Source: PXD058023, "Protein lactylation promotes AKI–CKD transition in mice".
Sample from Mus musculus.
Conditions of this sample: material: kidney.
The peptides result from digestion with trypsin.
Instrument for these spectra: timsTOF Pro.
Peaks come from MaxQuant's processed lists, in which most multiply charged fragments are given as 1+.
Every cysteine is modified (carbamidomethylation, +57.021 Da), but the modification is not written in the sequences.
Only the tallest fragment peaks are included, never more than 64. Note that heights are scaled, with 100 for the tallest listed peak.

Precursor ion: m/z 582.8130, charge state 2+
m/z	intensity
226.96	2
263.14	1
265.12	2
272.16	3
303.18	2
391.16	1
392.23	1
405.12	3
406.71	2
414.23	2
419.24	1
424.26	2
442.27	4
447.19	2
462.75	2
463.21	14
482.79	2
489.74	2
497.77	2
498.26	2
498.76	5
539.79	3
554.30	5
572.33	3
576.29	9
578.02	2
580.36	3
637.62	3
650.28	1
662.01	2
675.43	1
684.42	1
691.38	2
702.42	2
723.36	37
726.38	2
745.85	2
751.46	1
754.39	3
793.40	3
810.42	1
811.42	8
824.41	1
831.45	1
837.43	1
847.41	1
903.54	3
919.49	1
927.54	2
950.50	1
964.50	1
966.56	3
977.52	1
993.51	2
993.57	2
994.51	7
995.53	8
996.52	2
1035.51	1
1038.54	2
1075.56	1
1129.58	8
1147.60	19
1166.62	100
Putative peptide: GLGK[hydroxyisobutyryl]FICQR [90%]
Molecular formula: C51H85N15O14S
Calculated mass: 1163.6121 Da
Precursor error: -0.6 ppm
Protein match: LIM and senescent cell antigen-like-containing domain protein 2 (Lims2, Q91XD2)
Species: Mus musculus
Measured neutral mass: 1163.611 Da
Matched peaks: 303.18 y2 | 463.21 y3 | 576.29 y4 | 723.36 y5 | 994.51 y7 | 497.77 y7(2+) | 554.30 y8(2+) | 442.27 b4 | 702.42 b6 | 424.26 b4-H2O | 684.42 b6-H2O